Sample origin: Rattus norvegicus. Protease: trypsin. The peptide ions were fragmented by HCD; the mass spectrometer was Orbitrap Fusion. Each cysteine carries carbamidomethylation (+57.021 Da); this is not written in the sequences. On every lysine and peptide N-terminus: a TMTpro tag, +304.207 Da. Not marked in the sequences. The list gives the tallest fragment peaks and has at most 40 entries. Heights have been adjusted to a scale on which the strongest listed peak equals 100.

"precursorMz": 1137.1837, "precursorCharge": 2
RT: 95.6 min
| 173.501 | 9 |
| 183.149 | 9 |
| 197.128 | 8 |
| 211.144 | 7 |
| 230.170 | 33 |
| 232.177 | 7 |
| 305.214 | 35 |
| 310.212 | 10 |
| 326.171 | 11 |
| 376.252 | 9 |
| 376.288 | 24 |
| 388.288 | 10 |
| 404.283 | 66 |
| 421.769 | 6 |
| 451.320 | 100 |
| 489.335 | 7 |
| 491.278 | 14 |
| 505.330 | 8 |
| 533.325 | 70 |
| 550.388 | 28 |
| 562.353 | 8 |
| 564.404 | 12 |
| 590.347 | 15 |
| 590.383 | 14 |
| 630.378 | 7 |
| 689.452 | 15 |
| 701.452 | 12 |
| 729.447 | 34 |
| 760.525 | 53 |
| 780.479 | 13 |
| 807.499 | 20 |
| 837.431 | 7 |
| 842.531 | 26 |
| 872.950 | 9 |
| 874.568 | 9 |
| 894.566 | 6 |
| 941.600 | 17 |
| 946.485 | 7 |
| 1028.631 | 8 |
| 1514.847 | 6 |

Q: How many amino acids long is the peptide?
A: Number of residues: 15.

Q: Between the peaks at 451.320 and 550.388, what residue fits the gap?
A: The match is valine (V): gap 99.068, residue mass 99.068.

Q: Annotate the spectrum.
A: [(183.149, "internal PL-CO"), (197.128, "internal PV"), (211.144, "internal PL"), (305.214, "whole tag"), (310.212, "internal PVI"), (326.171, "internal EPV"), (376.288, "a1"), (404.283, "b1"), (451.320, "y1"), (505.330, "a2"), (533.325, "b2"), (550.388, "y2"), (630.378, "b3"), (701.452, "a4"), (729.447, "b4"), (760.525, "y4"), (842.531, "b5"), (874.568, "y5"), (941.600, "b6"), (1028.631, "b7")]

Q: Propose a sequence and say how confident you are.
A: {"VEPVIVSLEENPLVK": 0.99}

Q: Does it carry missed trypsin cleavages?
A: Zero.